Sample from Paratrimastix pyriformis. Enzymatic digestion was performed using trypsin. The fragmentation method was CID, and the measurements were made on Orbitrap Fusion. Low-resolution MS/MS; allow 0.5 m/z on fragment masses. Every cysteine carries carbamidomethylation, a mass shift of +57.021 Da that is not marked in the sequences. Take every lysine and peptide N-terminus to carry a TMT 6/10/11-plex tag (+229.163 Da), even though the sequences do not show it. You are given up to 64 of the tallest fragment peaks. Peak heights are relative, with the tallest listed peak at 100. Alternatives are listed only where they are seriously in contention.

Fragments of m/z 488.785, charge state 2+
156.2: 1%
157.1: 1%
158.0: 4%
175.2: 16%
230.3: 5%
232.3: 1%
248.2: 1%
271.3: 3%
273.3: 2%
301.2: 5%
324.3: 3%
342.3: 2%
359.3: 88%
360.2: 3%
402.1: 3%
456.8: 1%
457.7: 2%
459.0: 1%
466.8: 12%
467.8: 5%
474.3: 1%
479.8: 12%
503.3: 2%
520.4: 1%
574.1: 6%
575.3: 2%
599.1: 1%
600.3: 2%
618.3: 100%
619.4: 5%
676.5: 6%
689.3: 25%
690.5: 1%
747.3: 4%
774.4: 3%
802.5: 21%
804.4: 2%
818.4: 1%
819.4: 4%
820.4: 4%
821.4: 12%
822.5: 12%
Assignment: ATTDALR
Probability correct: 0.99
Close rivals: none close
Chemical formula: C38[13C]4H74N11[15N]O14
Bonds covered: 4 of 6
Protein: Ribosome production factor 1 (PAPYR_6219, A0ABQ8UI52)
Protein positions: 533-539
Species: Paratrimastix pyriformis
Neutral mass: 975.555 Da
Ions assigned:
175.2	y1
359.3	y3
676.5	y6
301.2	b1
618.3	b4
689.3	b5
802.5	b6
158.0	y1-NH3
271.3	y2-NH3
342.3	y3-NH3
600.3	b4-H2O
273.3	a1
774.4	a6
479.8	precursor-H2O^2+
360.2	y3 M+1
619.4	b4 M+1
690.5	b5 M+1